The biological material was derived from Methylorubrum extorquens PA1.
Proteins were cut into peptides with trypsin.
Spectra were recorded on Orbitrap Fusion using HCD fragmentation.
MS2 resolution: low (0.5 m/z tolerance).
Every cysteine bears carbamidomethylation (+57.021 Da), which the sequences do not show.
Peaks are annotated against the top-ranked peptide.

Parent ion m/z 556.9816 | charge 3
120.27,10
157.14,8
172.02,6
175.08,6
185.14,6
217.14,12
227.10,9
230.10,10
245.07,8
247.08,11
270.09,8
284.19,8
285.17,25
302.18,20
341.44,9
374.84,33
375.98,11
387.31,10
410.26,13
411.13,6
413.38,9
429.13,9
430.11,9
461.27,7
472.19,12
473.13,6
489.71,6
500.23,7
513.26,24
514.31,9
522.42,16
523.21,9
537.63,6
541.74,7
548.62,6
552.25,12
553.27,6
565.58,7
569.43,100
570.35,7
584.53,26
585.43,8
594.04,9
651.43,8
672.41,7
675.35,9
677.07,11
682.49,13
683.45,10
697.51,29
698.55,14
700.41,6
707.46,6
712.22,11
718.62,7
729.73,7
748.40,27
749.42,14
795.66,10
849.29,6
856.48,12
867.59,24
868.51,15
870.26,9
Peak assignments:
y1	175.08
y3	374.84
y4	472.19
y5	569.43
y6	682.49
y8	856.48
b6	500.23
b8	700.41
b16^2	748.40
y1-H2O	157.14
y5-NH3	552.25
a4	302.18
b5 or y8^2	429.13
y3 isotope	375.98
y5 isotope	570.35
Peptide candidates:
* TGGNVASILSSLPPTVR (confidence 0.99)
Mass error: +1.4 ppm; Backbone bonds with an ion: 8 of 16; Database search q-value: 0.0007; Precursor neutral mass: 1667.923 Da